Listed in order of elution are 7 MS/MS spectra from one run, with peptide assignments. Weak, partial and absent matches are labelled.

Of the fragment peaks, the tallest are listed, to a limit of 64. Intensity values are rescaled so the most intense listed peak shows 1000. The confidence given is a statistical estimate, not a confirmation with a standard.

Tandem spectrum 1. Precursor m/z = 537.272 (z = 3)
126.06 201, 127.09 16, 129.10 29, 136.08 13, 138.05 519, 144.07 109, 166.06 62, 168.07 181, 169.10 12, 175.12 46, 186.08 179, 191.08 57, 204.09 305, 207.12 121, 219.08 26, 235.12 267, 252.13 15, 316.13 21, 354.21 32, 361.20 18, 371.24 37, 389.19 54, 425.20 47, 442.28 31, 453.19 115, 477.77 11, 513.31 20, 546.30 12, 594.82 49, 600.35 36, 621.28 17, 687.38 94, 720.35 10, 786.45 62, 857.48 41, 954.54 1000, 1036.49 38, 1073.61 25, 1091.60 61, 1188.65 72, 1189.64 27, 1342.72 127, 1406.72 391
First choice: M[Oxidation]APHPAVSSAAPVR + O-linked sugar of composition HexNAc1 (+203.079 Da) (site open)
Assignment confidence: fairly confident
Lower-ranked matches: none in contention
Annotated peaks: 138.05 [oxonium HexNAc fragment], 144.07 [oxonium HexNAc fragment], 168.07 [oxonium HexNAc-2H2O], 169.10 [int(AP)], 175.12 [y1], 186.08 [oxonium HexNAc-H2O], 191.08 [a2], 204.09 [oxonium HexNAc], 207.12 [int(PH-CO)], 219.08 [b2], 235.12 [int(PH)], 252.13 [b3-CH4SO], 316.13 [b3], 354.21 [y3-NH3], 371.24 [y3], 389.19 [b4-CH4SO], 425.20 [a4], 442.28 [y4], 453.19 [b4], 477.77 [y10 2+], 513.31 [y5], 546.30 [y11 2+], 594.82 [y12 2+], 600.35 [y6], 621.28 [b6], 687.38 [y7], 720.35 [b7], 786.45 [y8], 857.48 [y9], 954.54 [y10], 1036.49 [b11], 1091.60 [y11], 1188.65 [y12], 1406.72 [Y0]

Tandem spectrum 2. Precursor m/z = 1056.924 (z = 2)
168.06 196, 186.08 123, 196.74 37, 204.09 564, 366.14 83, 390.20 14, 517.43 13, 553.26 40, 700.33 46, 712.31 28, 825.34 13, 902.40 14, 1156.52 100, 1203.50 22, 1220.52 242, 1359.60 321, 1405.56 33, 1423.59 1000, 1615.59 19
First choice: M[Oxidation]GN[Glycan:HexNAc2Hex3]TTFYGEGK
Assignment confidence: fairly confident
Lower-ranked matches: none in contention
Annotated peaks: 186.08 [oxonium HexNAc-H2O], 204.09 [oxonium HexNAc], 366.14 [oxonium HexHexNAc], 390.20 [y4], 553.26 [y5], 700.33 [y6], 712.31 [Y1 2+], 1220.52 [Y0], 1423.59 [Y1]

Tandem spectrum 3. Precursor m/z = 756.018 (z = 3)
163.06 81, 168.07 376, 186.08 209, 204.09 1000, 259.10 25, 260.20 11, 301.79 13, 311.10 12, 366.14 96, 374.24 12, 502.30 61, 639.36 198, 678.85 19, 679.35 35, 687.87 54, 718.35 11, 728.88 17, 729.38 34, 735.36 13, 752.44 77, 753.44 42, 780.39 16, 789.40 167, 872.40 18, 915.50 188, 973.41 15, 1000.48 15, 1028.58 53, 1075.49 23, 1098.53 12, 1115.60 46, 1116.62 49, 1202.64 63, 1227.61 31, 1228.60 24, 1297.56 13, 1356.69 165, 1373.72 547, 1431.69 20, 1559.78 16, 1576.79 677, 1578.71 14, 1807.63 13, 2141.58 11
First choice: GN[Glycan:HexNAc2Hex3]SSLYLHQNIK
Assignment confidence: fairly confident
Lower-ranked matches: none in contention
Annotated peaks: 168.07 [oxonium HexNAc-2H2O], 186.08 [oxonium HexNAc-H2O], 204.09 [oxonium HexNAc], 259.10 [b3], 260.20 [y2], 366.14 [oxonium HexHexNAc], 374.24 [y3], 502.30 [y4], 639.36 [y5], 718.35 [b7-NH3], 735.36 [b7], 752.44 [y6], 915.50 [y7], 1000.48 [b9], 1028.58 [y8], 1115.60 [y9], 1202.64 [y10], 1227.61 [b11], 1373.72 [Y0], 1576.79 [Y1]

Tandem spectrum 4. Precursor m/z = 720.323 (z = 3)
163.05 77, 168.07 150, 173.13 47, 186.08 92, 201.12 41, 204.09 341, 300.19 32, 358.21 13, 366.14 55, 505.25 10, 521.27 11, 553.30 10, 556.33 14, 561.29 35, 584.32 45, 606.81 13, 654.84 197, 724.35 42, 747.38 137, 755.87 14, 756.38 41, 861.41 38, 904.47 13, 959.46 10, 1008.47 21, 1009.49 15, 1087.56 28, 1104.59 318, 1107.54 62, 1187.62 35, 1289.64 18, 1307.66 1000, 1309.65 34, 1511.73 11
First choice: SIVFHYPN[Glycan:HexNAc2Hex4]K
Assignment confidence: fairly confident
Lower-ranked matches: none in contention
Annotated peaks: 168.07 [oxonium HexNAc-2H2O], 173.13 [a2], 186.08 [oxonium HexNAc-H2O], 201.12 [b2], 204.09 [oxonium HexNAc], 300.19 [b3], 358.21 [y3], 366.14 [oxonium HexHexNAc], 521.27 [y4], 584.32 [b5], 747.38 [b6], 755.87 [Y2 2+], 904.47 [y7], 1104.59 [Y0], 1307.66 [Y1]

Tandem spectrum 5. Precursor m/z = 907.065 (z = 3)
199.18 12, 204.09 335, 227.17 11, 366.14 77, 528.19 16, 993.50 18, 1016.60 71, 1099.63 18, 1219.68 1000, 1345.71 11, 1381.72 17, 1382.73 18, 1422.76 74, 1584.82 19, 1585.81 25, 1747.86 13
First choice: unidentified

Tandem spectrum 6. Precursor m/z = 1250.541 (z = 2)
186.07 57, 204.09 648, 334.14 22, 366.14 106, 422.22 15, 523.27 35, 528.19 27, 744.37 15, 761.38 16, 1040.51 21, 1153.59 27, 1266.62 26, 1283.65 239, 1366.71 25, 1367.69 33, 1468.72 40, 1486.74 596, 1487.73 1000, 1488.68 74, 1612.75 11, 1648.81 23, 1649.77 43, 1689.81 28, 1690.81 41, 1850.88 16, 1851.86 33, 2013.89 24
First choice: AFDISN[Glycan:HexNAc2Hex5]LTSSTK
Assignment confidence: fairly confident
Lower-ranked matches: none in contention
Annotated peaks: 204.09 [oxonium HexNAc], 334.14 [b3], 366.14 [oxonium HexHexNAc], 422.22 [y4], 523.27 [y5], 528.19 [oxonium Hex2HexNAc], 744.37 [b7-NH3], 761.38 [b7], 1283.65 [Y0], 1486.74 [Y1], 1487.73 [Y1 13C], 1689.81 [Y2], 1690.81 [Y2 13C], 1851.86 [Y3], 2013.89 [Y4]

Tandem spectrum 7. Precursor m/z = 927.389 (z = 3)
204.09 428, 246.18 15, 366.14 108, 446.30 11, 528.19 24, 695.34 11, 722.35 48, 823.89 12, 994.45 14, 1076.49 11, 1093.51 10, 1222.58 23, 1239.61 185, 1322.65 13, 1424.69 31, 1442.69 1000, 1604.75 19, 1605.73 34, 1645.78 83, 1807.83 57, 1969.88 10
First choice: WGYSN[Glycan:HexNAc2Hex7]WTVVK
Assignment confidence: fairly confident
Lower-ranked matches: none in contention
Annotated peaks: 204.09 [oxonium HexNAc], 246.18 [y2], 366.14 [oxonium HexHexNAc], 446.30 [y4], 528.19 [oxonium Hex2HexNAc], 994.45 [b8], 1076.49 [b9-NH3], 1093.51 [b9], 1239.61 [Y0], 1442.69 [Y1], 1645.78 [Y2], 1807.83 [Y3], 1969.88 [Y4]

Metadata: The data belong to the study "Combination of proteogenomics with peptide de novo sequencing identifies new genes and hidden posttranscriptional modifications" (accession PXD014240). The sample is from Sordaria macrospora. The protein sample was treated with trypsin for digestion.